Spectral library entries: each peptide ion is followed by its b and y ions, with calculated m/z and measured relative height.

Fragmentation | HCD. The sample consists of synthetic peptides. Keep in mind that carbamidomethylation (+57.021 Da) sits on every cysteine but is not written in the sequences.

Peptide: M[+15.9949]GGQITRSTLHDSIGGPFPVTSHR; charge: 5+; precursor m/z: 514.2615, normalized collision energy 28
-----
	175.119 = 65 [y1]
	200.109 = 16 [y3++]
	250.632 = 37 [y4++]
	312.178 = 31 [y2]
	314.171 = 31 [y8+++]
	348.693 = 689 [y6++]
	399.210 = 144 [y3]
	400.205 = 56 [b11+++]
	422.227 = 42 [y7++]
	438.547 = 50 [b12+++]
	457.233 = 19 [y13+++]
	467.558 = 125 [b13+++]
	470.754 = 30 [y8++]
	499.264 = 63 [y9++]
	500.258 = 999 [y4]
	502.920 = 47 [y14+++]
	505.252 = 109 [b14+++]
	524.260 = 112 [b15+++]
	527.775 = 75 [y10++]
	543.267 = 898 [b16+++]
	575.618 = 105 [b17+++]
	584.317 = 59 [y11++]
	599.326 = 371 [y5]
	599.803 = 38 [b11++]
	603.308 = 110 [y17+++]
	627.833 = 50 [y12++]
	657.317 = 63 [b12++]
	685.347 = 53 [y13++]
	696.379 = 656 [y6]
	700.833 = 75 [b13++]
	814.396 = 816 [b16++]
	843.447 = 43 [y7]
-----

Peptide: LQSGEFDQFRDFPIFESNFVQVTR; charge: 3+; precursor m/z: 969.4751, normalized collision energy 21
-----
	175.119 = 112 [y1]
	242.150 = 942 [b2]
	276.167 = 181 [y2]
	329.182 = 154 [b3]
	375.235 = 130 [y3]
	386.203 = 31 [b4]
	503.294 = 251 [y4]
	515.246 = 97 [b5]
	602.362 = 225 [y5]
	613.812 = 73 [y10++]
	662.302 = 110 [b11++]
	718.880 = 454 [y12++]
	735.836 = 275 [b12++]
	749.430 = 177 [y6]
	777.341 = 55 [b7]
	784.362 = 158 [b13++]
	792.414 = 60 [y13++]
	840.904 = 420 [b14++]
	863.473 = 162 [y7]
	914.439 = 197 [b15++]
	927.979 = 73 [y15++]
	950.505 = 455 [y8]
	978.960 = 266 [b16++]
	1001.513 = 74 [y16++]
	1022.476 = 87 [b17++]
	1065.542 = 104 [y17++]
	1079.548 = 298 [y9]
	1123.055 = 97 [y18++]
	1153.032 = 94 [b19++]
	1196.590 = 302 [y19++]
	1202.566 = 61 [b20++]
	1226.616 = 409 [y10]
	1261.111 = 44 [y20++]
	1266.595 = 53 [b21++]
	1289.622 = 179 [y21++]
	1316.129 = 43 [b22++]
	1323.596 = 35 [b11]
	1333.138 = 999 [y22++]
	1339.700 = 78 [y11]
	1366.653 = 31 [b23++]
	1436.753 = 195 [y12]
	1470.665 = 183 [b12]
	1583.822 = 27 [y13]
	1680.802 = 26 [b14]
-----

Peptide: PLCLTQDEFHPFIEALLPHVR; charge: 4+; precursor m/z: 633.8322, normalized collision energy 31
-----
	175.119 = 35 [y1]
	206.127 = 20 [y3++]
	211.144 = 103 [b2]
	254.653 = 339 [y4++]
	274.187 = 23 [y2]
	311.195 = 37 [y5++]
	371.175 = 103 [b3]
	411.246 = 60 [y3]
	431.256 = 16 [y11+++]
	484.259 = 37 [b4]
	508.299 = 999 [y4]
	524.319 = 9 [y9++]
	585.307 = 28 [b5]
	621.285 = 23 [b10++]
	621.383 = 138 [y5]
	646.380 = 45 [y11++]
	713.365 = 17 [b6]
	734.467 = 55 [y6]
	743.345 = 55 [b12++]
	774.728 = 39 [y19+++]
	788.443 = 14 [y13++]
	799.887 = 110 [b13++]
	805.504 = 40 [y7]
	828.392 = 23 [b7]
	864.409 = 190 [b14++]
	899.927 = 395 [b15++]
	910.478 = 46 [y15++]
	934.547 = 32 [y8]
	956.469 = 83 [b16++]
	974.507 = 20 [y16++]
	1025.031 = 78 [y17++]
	1081.573 = 18 [y18++]
	1104.503 = 15 [b9]
	1241.562 = 31 [b10]
	1291.752 = 16 [y11]
-----

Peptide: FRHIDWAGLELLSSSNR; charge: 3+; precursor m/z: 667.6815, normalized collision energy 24
-----
	175.119 = 31 [y1]
	332.175 = 24 [y6++]
	376.194 = 70 [y3]
	388.717 = 23 [y7++]
	428.217 = 67 [b6++]
	463.226 = 242 [y4]
	463.735 = 125 [b7++]
	492.246 = 278 [b8++]
	509.780 = 17 [y9++]
	538.291 = 23 [y10++]
	548.788 = 277 [b9++]
	550.258 = 786 [y5]
	554.320 = 42 [b4]
	613.309 = 950 [b10++]
	663.342 = 609 [y6]
	669.347 = 73 [b5]
	669.851 = 999 [b11++]
	726.393 = 473 [b12++]
	769.909 = 198 [b13++]
	776.426 = 291 [y7]
	813.425 = 20 [b14++]
	849.434 = 37 [y15++]
	905.469 = 231 [y8]
	926.463 = 95 [b7]
	927.484 = 34 [y16++]
	983.485 = 111 [b8]
	1018.553 = 26 [y9]
	1075.574 = 94 [y10]
	1096.569 = 71 [b9]
	1146.611 = 30 [y11]
	1225.611 = 102 [b10]
	1338.695 = 48 [b11]
-----

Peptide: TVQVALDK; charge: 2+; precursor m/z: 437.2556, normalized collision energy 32
-----
	147.113 = 499 [y1]
	201.123 = 865 [b2]
	223.634 = 24 [y4++]
	262.140 = 914 [y2]
	329.182 = 200 [b3]
	337.198 = 35 [y6++]
	375.224 = 542 [y3]
	386.732 = 19 [y7++]
	428.250 = 77 [b4]
	446.261 = 999 [y4]
	499.287 = 19 [b5]
	545.329 = 592 [y5]
	673.388 = 943 [y6]
	727.398 = 13 [b7]
	772.456 = 71 [y7]
-----

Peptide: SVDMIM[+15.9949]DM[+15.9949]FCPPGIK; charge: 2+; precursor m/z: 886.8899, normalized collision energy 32
-----
	147.113 = 93 [y1]
	187.108 = 127 [b2]
	260.197 = 37 [y2]
	302.135 = 817 [b3]
	317.218 = 68 [y3]
	414.271 = 203 [y4]
	433.175 = 164 [b4]
	511.324 = 999 [y5]
	546.259 = 36 [b5]
	614.264 = 27 [y10++]
	670.806 = 11 [y11++]
	671.354 = 159 [y6]
	693.295 = 12 [b6]
	808.322 = 13 [b7]
	818.423 = 99 [y7]
	965.458 = 65 [y8]
	1080.485 = 146 [y9]
	1227.521 = 129 [y10]
	1340.605 = 43 [y11]
-----